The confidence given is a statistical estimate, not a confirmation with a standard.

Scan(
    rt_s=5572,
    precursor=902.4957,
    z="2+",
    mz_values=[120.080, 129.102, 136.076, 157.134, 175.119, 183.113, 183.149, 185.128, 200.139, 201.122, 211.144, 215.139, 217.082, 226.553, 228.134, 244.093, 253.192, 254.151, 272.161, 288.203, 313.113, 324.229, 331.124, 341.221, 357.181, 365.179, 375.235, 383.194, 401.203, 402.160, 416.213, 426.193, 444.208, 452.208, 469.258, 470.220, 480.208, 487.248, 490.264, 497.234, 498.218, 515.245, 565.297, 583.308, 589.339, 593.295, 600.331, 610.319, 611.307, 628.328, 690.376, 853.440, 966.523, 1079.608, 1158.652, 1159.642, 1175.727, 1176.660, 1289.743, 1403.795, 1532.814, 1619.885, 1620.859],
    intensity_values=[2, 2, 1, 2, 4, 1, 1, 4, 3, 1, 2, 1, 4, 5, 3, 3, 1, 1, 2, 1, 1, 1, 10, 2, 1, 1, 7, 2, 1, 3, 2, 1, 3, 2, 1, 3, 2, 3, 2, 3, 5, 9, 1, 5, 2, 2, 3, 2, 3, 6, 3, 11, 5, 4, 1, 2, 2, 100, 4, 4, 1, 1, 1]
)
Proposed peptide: LASENIPLIYTVN(+0.98)SLR, 30%; IASENLPLIYTVN(+0.98)SLR, 30%; LASENLPLIYTVN(+0.98)SLR, 30%
Peak annotations (top candidate): y10 1176.660, y7 853.440, internal-SEN 331.124, b5 515.245, y3 375.235, b6 628.328, y8 966.523, b5-NH3 498.218, y12 1403.795, y11 1289.743, internal-SE 217.082, b2 185.128, y9 1079.608, y1 175.119, y6 690.376, b6-NH3 611.307, internal-SENI 444.208, b5-H2O 497.234, internal-EN 244.093, internal-ASEN 402.160, a6 600.331, internal-NI 228.134, internal-NI-CO 200.139, a5 487.248, a2 157.134, internal-IP 211.144, y10-NH3 1159.642, b3 272.161, b4-H2O 383.194, y4 490.264, b6-H2O 610.319, b3-H2O 254.151, internal-TV-H2O 183.113, internal-SEN-H2O 313.113, immonium Y 136.076, y2 288.203, y10-H2O 1158.652, internal-IPL 324.229, b4 401.203, internal-IP-CO 183.149, y13 1532.814, internal-TV 201.122

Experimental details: The sample was obtained from Fervidobacterium pennivorans DSM 9078. Conditions of this sample: strain: DSM 9078; genome: CP003260. Peptides were generated by digestion with trypsin. Instrument: Orbitrap Exploris 480.